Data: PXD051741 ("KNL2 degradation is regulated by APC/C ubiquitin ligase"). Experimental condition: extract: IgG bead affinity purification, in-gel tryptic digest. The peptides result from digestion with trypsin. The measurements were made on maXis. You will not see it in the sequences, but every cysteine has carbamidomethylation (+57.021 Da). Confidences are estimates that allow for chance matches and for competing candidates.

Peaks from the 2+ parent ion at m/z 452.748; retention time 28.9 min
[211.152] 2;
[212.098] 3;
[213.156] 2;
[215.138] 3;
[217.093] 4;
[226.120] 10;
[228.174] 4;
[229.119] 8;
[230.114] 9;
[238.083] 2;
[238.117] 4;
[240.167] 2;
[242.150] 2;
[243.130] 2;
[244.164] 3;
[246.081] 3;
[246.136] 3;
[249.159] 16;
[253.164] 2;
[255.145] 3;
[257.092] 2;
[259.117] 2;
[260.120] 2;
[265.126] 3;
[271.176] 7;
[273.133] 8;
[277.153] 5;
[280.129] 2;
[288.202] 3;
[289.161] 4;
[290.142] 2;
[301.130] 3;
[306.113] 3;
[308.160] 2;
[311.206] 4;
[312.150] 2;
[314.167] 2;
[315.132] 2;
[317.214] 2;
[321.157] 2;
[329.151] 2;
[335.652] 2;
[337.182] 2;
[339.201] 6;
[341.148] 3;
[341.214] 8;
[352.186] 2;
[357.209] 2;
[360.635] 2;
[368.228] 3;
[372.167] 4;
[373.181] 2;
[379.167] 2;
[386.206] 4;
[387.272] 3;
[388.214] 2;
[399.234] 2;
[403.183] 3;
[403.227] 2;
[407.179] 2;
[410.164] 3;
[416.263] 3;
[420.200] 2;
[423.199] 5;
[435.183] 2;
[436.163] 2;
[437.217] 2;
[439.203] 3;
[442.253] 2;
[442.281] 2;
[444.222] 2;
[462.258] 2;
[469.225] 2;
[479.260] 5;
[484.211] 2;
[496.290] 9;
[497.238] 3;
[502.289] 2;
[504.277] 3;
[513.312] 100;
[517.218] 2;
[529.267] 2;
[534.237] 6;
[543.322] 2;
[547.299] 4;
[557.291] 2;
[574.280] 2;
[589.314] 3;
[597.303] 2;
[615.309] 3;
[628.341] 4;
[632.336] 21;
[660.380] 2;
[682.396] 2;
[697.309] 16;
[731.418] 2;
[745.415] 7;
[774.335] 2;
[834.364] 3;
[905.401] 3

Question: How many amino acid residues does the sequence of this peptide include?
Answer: Number of residues: 7.

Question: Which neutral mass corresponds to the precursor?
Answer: That works out to 903.481 Da: (m/z − 1.00728) × 2.

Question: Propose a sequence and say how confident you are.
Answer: YLDPQIR [85%]; alternatively anything else [15%]

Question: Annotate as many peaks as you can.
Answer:
y4: 513.31
a2: 249.16
y4-17: 496.29
y2-17: 271.18
int(PQI): 339.20
b2: 277.15
y5: 628.34
y3: 416.26
y2: 288.20
y3-17: 399.23

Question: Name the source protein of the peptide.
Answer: Polyribonucleotide nucleotidyltransferase 2, mitochondrial (PNP2, Q9S7G6), residues 262 to 268 (other genes whose proteins hold it: 1).

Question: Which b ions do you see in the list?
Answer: b2.

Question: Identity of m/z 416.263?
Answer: The peak at m/z 416.263 is y3: the last 3 residues (QIR), charge 1+.

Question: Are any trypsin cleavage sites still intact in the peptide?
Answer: Missed cleavages: none.